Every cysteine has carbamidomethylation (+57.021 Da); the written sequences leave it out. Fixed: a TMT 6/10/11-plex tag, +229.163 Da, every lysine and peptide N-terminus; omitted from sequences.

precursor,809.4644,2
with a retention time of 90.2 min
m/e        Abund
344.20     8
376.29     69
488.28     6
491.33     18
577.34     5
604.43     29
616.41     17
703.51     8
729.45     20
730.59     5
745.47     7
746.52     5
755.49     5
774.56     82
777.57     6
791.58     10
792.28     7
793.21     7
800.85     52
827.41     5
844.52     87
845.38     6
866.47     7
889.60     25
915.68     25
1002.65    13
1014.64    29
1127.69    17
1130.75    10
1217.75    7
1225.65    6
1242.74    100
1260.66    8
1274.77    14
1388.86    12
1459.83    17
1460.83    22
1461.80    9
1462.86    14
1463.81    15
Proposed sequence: NGSQIDAVLDK
Match probability: 0.99
Other contenders: n/a
Modifications: only the fixed ones
Calculated monoisotopic mass: 1616.9139 Da
Mass error: +0.2 ppm
Matched intensity: 81%
Taxon: Homo sapiens
Precursor neutral mass: 1616.914 Da
Peak assignments: b1 = 344.20 | y1 = 376.29 | b3 = 488.28 | y2 = 491.33 | y3 = 604.43 | b4 = 616.41 | y4 = 703.51 | b5 = 729.45 | b5 M+1 = 730.59 | y5 = 774.56 | parent-H2O^2 = 800.85 | b6-NH3 = 827.41 | b6 = 844.52 | b6 M+1 = 845.38 | y6 = 889.60 | b7 = 915.68 | y7 = 1002.65 | b8 = 1014.64 | b9 = 1127.69 | y8 = 1130.75 | y9 = 1217.75 | b10-NH3 = 1225.65 | b10 = 1242.74 | y10 = 1274.77

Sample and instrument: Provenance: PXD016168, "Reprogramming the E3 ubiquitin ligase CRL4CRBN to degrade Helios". The origin of the sample is Homo sapiens. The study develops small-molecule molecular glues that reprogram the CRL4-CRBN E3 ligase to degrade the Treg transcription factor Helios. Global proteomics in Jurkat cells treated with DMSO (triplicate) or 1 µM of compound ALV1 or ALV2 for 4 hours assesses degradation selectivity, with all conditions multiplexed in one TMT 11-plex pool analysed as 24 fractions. Digested with trypsin. The peptide ions were fragmented by CID; the mass spectrometer was Orbitrap Fusion Lumos. The fragment scans are low resolution (about ±0.5 m/z).